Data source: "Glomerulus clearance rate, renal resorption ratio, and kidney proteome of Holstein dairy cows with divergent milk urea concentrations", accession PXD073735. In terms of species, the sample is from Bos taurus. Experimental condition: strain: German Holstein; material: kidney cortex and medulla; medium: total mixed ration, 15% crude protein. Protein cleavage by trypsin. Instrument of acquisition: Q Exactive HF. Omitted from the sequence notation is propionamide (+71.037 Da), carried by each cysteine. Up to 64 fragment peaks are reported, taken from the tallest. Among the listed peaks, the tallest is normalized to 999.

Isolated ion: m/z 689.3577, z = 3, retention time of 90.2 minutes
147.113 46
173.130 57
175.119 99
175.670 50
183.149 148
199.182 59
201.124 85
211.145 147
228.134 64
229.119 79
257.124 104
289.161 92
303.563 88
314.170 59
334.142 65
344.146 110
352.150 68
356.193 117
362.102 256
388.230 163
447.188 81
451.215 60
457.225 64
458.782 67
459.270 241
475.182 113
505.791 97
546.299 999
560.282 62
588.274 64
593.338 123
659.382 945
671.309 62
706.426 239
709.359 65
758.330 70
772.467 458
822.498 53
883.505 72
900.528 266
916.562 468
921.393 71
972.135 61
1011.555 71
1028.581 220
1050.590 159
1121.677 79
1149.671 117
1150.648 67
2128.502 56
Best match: MDDLLTSYVQQLISAVNR
Assignment confidence: very high
PTMs: none
Order taken from the database: M1-D3, T6-V9
Fragment annotation: 173.13 (int(IS-CO)), 175.12 (y1), 201.12 (int(IS)), 228.13 (int(VQ)), 257.12 (int(QQ)), 289.16 (y2), 334.14 (int(TSY-H2O)), 344.15 (int(DDL)), 352.15 (int(TSY)), 356.19 (int(VQQ)), 362.10 (b3), 388.23 (y3), 447.19 (a4), 451.22 (int(TSYV)), 459.27 (y4), 475.18 (b4), 505.79 (y9-H2O^2), 546.30 (y5), 588.27 (b5), 659.38 (y6), 671.31 (b6-H2O), 758.33 (b7-H2O), 772.47 (y7), 883.51 (y8-NH3), 900.53 (y8), 921.39 (b8-H2O), 1011.56 (y9-NH3), 1028.58 (y9)
Apparently also in the isolation window: IDLRPVLGEGVPILASFLR (3+, m/z 689.08): 229.12 (b2), 593.34 (y5), 706.43 (y6), 916.56 (y8), 1050.59 (b10)